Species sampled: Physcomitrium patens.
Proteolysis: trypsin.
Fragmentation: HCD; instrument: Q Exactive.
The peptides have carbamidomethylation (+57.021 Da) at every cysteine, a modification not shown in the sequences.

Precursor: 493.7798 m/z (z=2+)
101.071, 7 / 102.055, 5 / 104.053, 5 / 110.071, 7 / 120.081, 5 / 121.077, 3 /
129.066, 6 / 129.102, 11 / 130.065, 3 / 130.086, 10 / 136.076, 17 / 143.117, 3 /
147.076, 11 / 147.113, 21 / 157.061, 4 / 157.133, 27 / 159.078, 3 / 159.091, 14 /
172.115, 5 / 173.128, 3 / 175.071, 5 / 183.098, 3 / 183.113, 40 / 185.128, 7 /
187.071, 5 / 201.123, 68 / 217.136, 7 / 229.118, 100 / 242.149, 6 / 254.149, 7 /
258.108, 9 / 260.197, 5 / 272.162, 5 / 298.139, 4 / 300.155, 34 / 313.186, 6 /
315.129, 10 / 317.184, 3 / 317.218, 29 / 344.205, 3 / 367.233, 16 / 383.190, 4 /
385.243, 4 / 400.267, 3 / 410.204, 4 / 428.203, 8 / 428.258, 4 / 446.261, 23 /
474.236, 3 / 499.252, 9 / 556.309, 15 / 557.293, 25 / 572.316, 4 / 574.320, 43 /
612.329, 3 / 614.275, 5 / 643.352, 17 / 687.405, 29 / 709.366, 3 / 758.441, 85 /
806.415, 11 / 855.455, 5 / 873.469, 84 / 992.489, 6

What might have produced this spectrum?
* LDAIQEGIK | 99%

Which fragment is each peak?
147.113 y1 +K; 260.197 y2 +I; 317.218 y3 +G; 446.261 y4 +E; 574.320 y5 +Q; 687.405 y6 +I; 344.205 y6²⁺; 758.441 y7 +A; 873.469 y8 +D; 229.118 b2 +LD; 300.155 b3 +A; 129.102 y1-H2O; 130.086 y1-NH3; 556.309 y5-H2O; 557.293 y5-NH3; 855.455 y8-H2O; 201.123 a2; 272.162 a3; 157.133 AI-CO internal; 185.128 AI internal; 187.071 DA internal; 242.149 IQ internal; 258.108 QE internal; 313.186 AIQ internal; 315.129 QEG internal; 101.071 Q immonium; 102.055 E immonium
Likely also present: SSDSIWYGADRPK, charge 3, m/z 494.57; its peaks: 175.071 b2; 400.267 y3; 643.352 y6; 806.415 y7; 992.489 y8